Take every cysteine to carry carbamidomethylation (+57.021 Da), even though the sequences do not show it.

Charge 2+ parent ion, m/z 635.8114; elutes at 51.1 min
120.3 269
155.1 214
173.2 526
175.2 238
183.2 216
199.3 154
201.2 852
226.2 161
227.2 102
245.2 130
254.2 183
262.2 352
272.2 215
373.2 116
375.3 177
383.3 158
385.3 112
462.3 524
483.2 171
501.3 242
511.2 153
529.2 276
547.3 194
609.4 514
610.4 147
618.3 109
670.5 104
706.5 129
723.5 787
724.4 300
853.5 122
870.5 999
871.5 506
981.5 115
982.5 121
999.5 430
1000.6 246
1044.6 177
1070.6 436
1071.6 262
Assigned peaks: [(175.2, "y(1)"), (262.2, "y(2)"), (375.3, "y(3)"), (462.3, "y(4)"), (609.4, "y(5)"), (723.5, "y(6)"), (870.5, "y(7)"), (999.5, "y(8)"), (1070.6, "y(9)"), (201.2, "b(2)"), (272.2, "b(3)"), (245.2, "y(2)-NH3"), (706.5, "y(6)-NH3"), (853.5, "y(7)-NH3"), (982.5, "y(8)-NH3"), (183.2, "b(2)-H2O"), (254.2, "b(3)-H2O"), (383.3, "b(4)-H2O"), (173.2, "a(2)"), (373.2, "a(4)"), (981.5, "y(8)-H2O or a(9)"), (120.3, "immonium F"), (610.4, "y(5) isotope"), (724.4, "y(6) isotope"), (871.5, "y(7) isotope"), (1000.6, "y(8) isotope"), (1071.6, "y(9) isotope")]
Proposed peptide: EAAEFNFSLSR [confident, 99%]
Modified residues: none
Chemical formula: C56H83N15O19
Monoisotopic mass: 1269.5990 Da
Precursor mass error: +7.3 ppm
Share of listed intensity explained: 81%
Backbone bonds with an ion: 9 of 10
Precursor neutral mass: 1269.608 Da

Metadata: Sample origin: Trypanosoma brucei. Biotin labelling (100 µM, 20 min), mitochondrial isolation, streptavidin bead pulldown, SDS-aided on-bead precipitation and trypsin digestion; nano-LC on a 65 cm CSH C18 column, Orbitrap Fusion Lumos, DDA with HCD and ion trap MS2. Recorded for this sample: strain: procyclic form 29-13; material: mitochondrial extract; extract: streptavidin pulldown of biotinylated proteins; genotype: RESC8-TurboID, RESC14 RNAi. The protease here was trypsin. Tandem mass spectra were obtained on Orbitrap Fusion Lumos by means of HCD fragmentation. MS2 resolution: low (0.5 m/z tolerance).